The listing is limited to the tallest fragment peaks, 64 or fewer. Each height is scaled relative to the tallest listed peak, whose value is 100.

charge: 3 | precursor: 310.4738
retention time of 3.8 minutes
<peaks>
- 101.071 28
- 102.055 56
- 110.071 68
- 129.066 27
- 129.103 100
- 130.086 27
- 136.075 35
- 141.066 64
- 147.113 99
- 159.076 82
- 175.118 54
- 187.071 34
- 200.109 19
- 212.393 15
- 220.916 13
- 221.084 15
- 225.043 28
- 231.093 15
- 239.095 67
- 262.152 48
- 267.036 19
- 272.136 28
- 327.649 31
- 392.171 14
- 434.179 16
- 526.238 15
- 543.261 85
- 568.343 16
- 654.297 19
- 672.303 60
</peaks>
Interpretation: AGEEGSHSR [99%]
Formula: C35H56N14O16
Calculated monoisotopic mass: 928.3999 Da
Precursor error: -0.3 ppm
Backbone bonds with an ion: 6 of 8
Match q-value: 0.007
Residues the ladder does not order: A1-G2, G5-S6
Matched peaks:
<peaks>
- 101.071 28 a2
- 102.055 56 Imm-E
- 110.071 68 Imm-H
- 129.066 27 b2
- 129.103 100 ?
- 130.086 27 ?
- 136.075 35 ?
- 141.066 64 ?
- 147.113 99 ?
- 159.076 82 internal GE-CO
- 175.118 54 y1
- 187.071 34 internal GE
- 200.109 19 y3^2
- 212.393 15 ?
- 220.916 13 ?
- 221.084 15 ?
- 225.043 28 ?
- 231.093 15 ?
- 239.095 67 ?
- 262.152 48 y2
- 267.036 19 ?
- 272.136 28 y5^2
- 327.649 31 y6-H2O^2
- 392.171 14 y7-H2O^2
- 434.179 16 ?
- 526.238 15 y5-NH3
- 543.261 85 y5
- 568.343 16 ?
- 654.297 19 y6-H2O
- 672.303 60 y6
</peaks>

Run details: The protease used was trypsin. Instrument for these spectra: Q Exactive.